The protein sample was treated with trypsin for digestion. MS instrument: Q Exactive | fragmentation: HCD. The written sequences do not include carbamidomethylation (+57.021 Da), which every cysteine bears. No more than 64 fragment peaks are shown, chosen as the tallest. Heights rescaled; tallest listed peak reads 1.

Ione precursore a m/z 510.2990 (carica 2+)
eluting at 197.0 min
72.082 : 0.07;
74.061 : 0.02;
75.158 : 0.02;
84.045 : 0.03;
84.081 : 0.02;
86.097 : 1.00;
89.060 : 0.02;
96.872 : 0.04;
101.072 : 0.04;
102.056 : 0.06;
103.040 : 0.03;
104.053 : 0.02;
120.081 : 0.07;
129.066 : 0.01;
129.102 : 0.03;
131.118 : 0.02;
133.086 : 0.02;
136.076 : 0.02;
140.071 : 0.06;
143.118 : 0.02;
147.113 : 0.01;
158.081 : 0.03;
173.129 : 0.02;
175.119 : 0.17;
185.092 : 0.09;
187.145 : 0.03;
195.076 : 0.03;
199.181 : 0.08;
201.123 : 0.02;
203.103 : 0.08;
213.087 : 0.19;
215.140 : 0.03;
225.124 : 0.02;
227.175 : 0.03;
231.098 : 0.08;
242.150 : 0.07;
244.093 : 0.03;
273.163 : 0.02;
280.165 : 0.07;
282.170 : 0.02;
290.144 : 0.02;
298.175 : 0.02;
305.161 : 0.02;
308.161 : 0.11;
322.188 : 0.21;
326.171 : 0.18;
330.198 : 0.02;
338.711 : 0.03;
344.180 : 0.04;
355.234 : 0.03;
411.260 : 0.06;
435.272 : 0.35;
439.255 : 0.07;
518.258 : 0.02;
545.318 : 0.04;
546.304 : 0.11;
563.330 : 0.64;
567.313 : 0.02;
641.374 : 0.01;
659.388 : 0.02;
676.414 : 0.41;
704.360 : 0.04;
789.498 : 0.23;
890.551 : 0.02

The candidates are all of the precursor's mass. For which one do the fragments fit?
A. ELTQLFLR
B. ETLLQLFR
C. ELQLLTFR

Selected: B, ETLLQLFR. The number of matched b and y ions is 6 for A, 11 for B and 3 for C.

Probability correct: 0.99
Peak annotations:
74.061	imm. T
84.045	imm. E-H2O
86.097	imm. L/I
101.072	imm. Q
102.056	a1
120.081	imm. F
175.119	y1
187.145	TL-CO internal
199.181	LL-CO internal
203.103	a2
213.087	b2-H2O
215.140	TL internal
227.175	LL internal
231.098	b2
242.150	LQ internal
282.170	y4(2+)
305.161	y2-NH3
322.188	y2
326.171	b3-H2O
330.198	y5-NH3(2+)
338.711	y5(2+)
344.180	b3
355.234	LLQ internal
435.272	y3
439.255	b4-H2O
545.318	y4-H2O
546.304	y4-NH3
563.330	y4
567.313	b5-H2O
659.388	y5-NH3
676.414	y5
789.498	y6
890.551	y7